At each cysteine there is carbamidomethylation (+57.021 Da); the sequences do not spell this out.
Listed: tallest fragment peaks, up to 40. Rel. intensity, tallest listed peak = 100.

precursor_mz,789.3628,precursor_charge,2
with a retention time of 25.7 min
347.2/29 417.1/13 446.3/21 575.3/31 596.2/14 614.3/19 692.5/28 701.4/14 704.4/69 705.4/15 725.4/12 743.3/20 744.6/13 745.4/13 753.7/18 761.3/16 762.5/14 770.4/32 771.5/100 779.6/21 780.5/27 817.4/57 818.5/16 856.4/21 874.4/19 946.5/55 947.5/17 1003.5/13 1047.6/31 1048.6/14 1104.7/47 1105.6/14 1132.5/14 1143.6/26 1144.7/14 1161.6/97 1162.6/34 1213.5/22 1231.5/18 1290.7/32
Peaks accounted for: 347.2 (y3+) | 446.3 (y4+) | 575.3 (y5+) | 704.4 (y6+) | 817.4 (y7+) | 946.5 (y8+) | 1047.6 (y9+) | 1104.7 (y10+) | 1161.6 (y11+) | 1290.7 (y12+) | 417.1 (b4+) | 761.3 (b8+) | 874.4 (b9+) | 1003.5 (b10+) | 1132.5 (b11+) | 1231.5 (b12+) | 1143.6 (y11-H2O+) | 701.4 (y13-H2O++) | 614.3 (b7-H2O+) | 743.3 (b8-H2O+) | 856.4 (b9-H2O+) | 1213.5 (b12-H2O+) | 780.5 (precursor-H2O++) | 705.4 (y6+ iso1) | 818.5 (y7+ iso1) | 947.5 (y8+ iso1) | 1048.6 (y9+ iso1) | 1105.6 (y10+ iso1) | 1144.7 (y11-H2O+ iso1) | 1162.6 (y11+ iso1)
Candidate: ASEEGGTEIEEVAEK
Probability correct: 99%
PTMs: none; Chemical formula: C64H104N16O30; Error: +0.4 ppm; Bond coverage: 10 of 14; Source protein: Succinate--CoA ligase [ADP-forming] subunit beta (sucC, P80886); Residues: 125-139; Termini: one end was not made by the enzyme; Order taken from the database: A1-E3, A13-K15

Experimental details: The specimen is from Bacillus subtilis subsp. subtilis str. 168. Sample details: strain: 168 trp+; material: cells (intracellular proteins); extract: Lys-C digest; method: LTQ Orbitrap Elite, CID. Fragmentation by CID. Fragment masses are of low resolution, good to about 0.5 m/z.